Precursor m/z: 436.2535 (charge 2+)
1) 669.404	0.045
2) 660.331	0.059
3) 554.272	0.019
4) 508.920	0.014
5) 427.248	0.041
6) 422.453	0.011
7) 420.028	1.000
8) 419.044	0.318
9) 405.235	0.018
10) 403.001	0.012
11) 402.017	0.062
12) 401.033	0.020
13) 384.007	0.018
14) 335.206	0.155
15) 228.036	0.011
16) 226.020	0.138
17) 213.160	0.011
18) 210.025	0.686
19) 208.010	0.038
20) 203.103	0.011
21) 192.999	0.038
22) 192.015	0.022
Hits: none found
Neutral mass: 870.492 Da

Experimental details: Organism: Staphylococcus aureus. Experimental condition: strain: USA300 JE2; material: cells; medium: tryptic soy agar with 100 mM MgCl2; time: 24 h growth; extract: streptavidin enrichment of probe-labelled proteins. Digest: trypsin. Acquisition details: instrument LTQ Orbitrap, fragmentation CID.